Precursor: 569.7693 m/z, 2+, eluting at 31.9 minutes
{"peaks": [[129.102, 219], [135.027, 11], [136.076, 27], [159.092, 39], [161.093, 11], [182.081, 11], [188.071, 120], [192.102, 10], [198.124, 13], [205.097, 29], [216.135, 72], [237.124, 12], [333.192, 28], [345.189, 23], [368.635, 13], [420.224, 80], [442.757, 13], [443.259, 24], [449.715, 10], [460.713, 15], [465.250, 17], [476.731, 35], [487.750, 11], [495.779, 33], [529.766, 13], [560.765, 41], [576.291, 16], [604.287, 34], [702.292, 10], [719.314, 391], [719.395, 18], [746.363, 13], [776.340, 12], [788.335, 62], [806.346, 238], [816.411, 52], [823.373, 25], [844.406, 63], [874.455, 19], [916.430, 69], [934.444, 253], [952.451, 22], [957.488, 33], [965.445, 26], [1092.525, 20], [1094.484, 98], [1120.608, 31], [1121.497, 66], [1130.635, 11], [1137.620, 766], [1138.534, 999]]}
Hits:
1. TSRQMDSKW 99%
Modifications: none | Matched intensity: 55% | Bonds covered: 6 of 8 | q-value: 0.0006 | Organism: Homo sapiens | Residues whose order the peaks leave open: T1-R3
Ions assigned:
205.097  y(1) +W
333.192  y(2) +K
420.224  y(3) +S
345.189  b(3) +TSR
237.124  b(4)++ +Q
604.287  b(5) +M
719.314  b(6) +D
806.346  b(7) +S
934.444  b(8) +K
776.340  y(6)-H2O
702.292  b(6)-NH3
788.335  b(7)-H2O
916.430  b(8)-H2O
161.093  a(2)
576.291  a(5)
560.765  precursor-H2O++
1138.534  precursor
159.092  immonium W

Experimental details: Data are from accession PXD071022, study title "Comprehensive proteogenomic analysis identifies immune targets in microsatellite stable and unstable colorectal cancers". Sample source (organism): Homo sapiens. Experimental condition: material: primary tumor tissue (colon); clinical group: colorectal adenocarcinoma; extract: HLA class I peptides (W6/32 immunoprecipitation). There was no protease digestion in this experiment. The data come from Orbitrap Ascend.